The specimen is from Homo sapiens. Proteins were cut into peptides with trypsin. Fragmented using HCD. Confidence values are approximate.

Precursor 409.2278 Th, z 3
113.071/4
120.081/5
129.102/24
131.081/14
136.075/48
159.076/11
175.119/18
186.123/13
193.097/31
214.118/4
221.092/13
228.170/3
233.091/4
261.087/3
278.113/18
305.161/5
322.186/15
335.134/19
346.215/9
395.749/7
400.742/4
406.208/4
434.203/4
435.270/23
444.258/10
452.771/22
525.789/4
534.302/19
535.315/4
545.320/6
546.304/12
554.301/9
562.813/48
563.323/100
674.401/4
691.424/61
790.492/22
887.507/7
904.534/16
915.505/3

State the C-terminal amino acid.
R, arginine.

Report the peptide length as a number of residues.
The peptide is 10 residues long.

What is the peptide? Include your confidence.
TGYNVKQLFR (0.99)

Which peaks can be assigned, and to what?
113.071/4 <unassigned>
120.081/5 <immonium F>
129.102/24 <unassigned>
131.081/14 <a2>
136.075/48 <immonium Y>
159.076/11 <b2>
175.119/18 <y1>
186.123/13 <internal NV-CO>
193.097/31 <internal GY-CO>
214.118/4 <internal NV>
221.092/13 <internal GY>
228.170/3 <internal VK>
233.091/4 <unassigned>
261.087/3 <unassigned>
278.113/18 <internal YN>
305.161/5 <y2-NH3>
322.186/15 <y2>
335.134/19 <internal GYN>
346.215/9 <y5^2>
395.749/7 <y6^2>
400.742/4 <unassigned>
406.208/4 <unassigned>
434.203/4 <internal GYNV>
435.270/23 <y3>
444.258/10 <y7-NH3^2>
452.771/22 <y7^2>
525.789/4 <y8-NH3^2>
534.302/19 <y8^2>
535.315/4 <unassigned>
545.320/6 <y4-H2O>
546.304/12 <y4-NH3>
554.301/9 <y9-NH3^2>
562.813/48 <y9^2>
563.323/100 <unassigned>
674.401/4 <y5-NH3>
691.424/61 <y5>
790.492/22 <y6>
887.507/7 <y7-NH3>
904.534/16 <y7>
915.505/3 <unassigned>